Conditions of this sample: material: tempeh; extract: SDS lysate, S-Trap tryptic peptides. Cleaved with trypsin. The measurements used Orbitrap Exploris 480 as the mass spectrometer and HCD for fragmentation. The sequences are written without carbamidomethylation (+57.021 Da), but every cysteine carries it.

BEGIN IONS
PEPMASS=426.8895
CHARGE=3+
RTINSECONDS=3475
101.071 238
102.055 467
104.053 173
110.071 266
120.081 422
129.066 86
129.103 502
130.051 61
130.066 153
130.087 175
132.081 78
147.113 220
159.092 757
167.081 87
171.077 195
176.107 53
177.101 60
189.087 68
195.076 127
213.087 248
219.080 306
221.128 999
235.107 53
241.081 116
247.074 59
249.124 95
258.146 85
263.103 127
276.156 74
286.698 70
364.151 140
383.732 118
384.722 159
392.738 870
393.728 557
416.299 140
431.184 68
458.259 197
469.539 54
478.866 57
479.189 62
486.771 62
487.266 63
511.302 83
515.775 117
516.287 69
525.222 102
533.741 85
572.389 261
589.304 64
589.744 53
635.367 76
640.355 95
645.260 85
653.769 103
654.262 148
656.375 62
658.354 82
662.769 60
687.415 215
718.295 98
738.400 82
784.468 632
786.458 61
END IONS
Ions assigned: 147.113 (y_1); 416.299 (y_3); 572.389 (y_5); 286.698 (y_5²⁺); 687.415 (y_6); 784.468 (y_7); 392.738 (y_7²⁺); 458.259 (y_8²⁺); 515.775 (y_9²⁺); 589.304 (y_10²⁺); 249.124 (b_2); 364.151 (b_3); 129.103 (y_1-H2O); 130.087 (y_1-NH3); 383.732 (y_7-H2O²⁺); 221.128 (a_2); 213.087 (internal PD); 219.080 (internal DM-CO); 235.107 (internal FD-CO); 247.074 (internal DM); 263.103 (internal FD); 104.053 (imm. M); 120.081 (imm. F)
Best match: TFDMPDGVIRK
Posterior probability: 0.99
Could also be: none
Chemical formula: C56H91N15O17S; Monoisotopic mass: 1277.6438 Da; Error: +2.2 ppm; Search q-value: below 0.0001